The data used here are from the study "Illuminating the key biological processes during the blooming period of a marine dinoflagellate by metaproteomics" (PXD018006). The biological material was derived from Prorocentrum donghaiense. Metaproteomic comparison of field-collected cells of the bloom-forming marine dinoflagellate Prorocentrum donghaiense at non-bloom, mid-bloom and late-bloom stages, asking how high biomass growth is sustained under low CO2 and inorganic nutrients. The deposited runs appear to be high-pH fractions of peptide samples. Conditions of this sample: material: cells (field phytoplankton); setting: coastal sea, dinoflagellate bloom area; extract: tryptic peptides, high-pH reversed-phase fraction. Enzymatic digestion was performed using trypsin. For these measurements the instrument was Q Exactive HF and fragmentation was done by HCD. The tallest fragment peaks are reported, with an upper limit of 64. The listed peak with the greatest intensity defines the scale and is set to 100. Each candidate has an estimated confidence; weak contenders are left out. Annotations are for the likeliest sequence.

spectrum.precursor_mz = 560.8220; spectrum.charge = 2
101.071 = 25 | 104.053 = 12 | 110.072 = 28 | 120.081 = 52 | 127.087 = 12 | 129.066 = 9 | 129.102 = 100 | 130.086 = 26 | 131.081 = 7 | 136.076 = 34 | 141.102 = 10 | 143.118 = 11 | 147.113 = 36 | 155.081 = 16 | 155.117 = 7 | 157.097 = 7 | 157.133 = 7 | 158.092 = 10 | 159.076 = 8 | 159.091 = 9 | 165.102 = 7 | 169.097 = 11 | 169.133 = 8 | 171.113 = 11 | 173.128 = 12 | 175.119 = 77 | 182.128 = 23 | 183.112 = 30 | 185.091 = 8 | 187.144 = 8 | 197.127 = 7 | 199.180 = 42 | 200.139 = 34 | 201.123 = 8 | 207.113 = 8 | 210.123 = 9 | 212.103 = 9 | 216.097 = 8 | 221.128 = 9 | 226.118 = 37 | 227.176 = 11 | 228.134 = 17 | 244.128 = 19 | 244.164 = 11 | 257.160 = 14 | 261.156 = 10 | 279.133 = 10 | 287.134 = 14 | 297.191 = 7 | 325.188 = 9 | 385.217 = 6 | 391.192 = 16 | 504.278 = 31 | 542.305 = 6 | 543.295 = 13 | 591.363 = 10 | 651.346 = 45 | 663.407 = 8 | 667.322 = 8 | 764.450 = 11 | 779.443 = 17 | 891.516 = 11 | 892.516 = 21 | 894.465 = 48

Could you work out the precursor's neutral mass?
The neutral mass is 1119.629 Da, from (m/z − 1.00728) × 2.

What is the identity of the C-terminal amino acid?
R, that is, arginine.

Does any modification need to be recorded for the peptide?
No modifications to list.

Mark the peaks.
175.119  y1
391.192  y3
504.278  y4
651.346  y5
779.443  y6
894.465  y7
227.176  b2
158.092  y1-NH3
287.134  y2-NH3
244.128  y4-NH3^2+
199.180  a2
120.081  imm. F

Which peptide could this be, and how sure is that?
LLDKFISER (confidence 0.99)

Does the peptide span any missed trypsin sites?
1 missed, following K4.

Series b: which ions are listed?
b2.

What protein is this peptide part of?
Uncharacterized protein (PCOR1329_LOCUS67893, A0ABN9WJ75, Prorocentrum cordatum), residues 1530 to 1538.